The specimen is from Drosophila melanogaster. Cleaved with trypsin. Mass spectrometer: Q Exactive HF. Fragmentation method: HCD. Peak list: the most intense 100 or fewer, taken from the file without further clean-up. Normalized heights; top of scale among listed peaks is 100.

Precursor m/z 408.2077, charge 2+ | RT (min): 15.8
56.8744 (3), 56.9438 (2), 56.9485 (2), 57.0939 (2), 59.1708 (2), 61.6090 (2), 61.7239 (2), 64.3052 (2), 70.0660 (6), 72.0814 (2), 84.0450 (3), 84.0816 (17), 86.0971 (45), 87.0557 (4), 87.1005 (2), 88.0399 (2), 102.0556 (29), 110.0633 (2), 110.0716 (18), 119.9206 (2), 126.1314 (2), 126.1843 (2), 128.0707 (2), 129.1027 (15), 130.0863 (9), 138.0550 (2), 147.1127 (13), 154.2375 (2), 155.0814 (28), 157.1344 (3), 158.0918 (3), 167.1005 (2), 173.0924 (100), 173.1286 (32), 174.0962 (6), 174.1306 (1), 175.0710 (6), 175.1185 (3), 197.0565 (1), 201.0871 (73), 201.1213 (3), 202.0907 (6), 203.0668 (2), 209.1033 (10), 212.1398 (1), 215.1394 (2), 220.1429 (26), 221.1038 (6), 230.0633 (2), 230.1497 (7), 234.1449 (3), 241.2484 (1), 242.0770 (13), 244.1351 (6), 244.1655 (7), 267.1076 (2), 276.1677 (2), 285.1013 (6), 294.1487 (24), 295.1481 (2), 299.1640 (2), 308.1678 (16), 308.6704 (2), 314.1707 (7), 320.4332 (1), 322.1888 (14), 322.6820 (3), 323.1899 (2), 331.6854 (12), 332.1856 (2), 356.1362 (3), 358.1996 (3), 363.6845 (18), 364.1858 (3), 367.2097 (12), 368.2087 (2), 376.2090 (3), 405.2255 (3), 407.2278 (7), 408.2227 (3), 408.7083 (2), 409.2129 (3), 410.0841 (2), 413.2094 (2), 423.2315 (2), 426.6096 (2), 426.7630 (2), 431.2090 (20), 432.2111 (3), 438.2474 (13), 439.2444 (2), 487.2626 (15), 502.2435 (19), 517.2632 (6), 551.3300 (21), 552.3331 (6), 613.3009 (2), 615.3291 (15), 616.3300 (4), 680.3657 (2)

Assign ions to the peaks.
y1 = 147.1127 | y2 = 294.1487 | y3 = 431.2090 | y4 = 502.2435 | y5 = 615.3291 | y5^2+ = 308.1678 | b2 = 201.0871 | b3 = 314.1707 | y1-H2O = 129.1027 | y1-NH3 = 130.0863 | y2-CH4SO = 230.1497 | y3-CH4SO = 367.2097 | y4-CH4SO = 438.2474 | y5-CH4SO = 551.3300 | y5-CH4SO^2+ = 276.1677 | y6-H2O^2+ = 363.6845 | a2 = 173.0924 | precursor-CH4SO^2+ = 376.2090 | internal AH = 209.1033 | internal HM(ox) = 285.1013 | internal LAH = 322.1888 | internal AHM(ox) = 356.1362 | imm. E-H2O = 84.0450 | imm. K-NH3 = 84.0816 | imm. L/I = 86.0971 | imm. E = 102.0556 | imm. H = 110.0716 | imm. L/I 13C = 87.1005 | a2 13C = 174.0962 | b2 13C = 202.0907 | y5^2+ 13C = 308.6704 | internal LAH 13C = 323.1899 | y6-H2O^2+ 13C = 364.1858 | y3 13C = 432.2111 | y5-CH4SO 13C = 552.3331 | y5 13C = 616.3300

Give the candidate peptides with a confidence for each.
AELAHM(ox)K [secure, 99%]

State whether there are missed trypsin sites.
None present.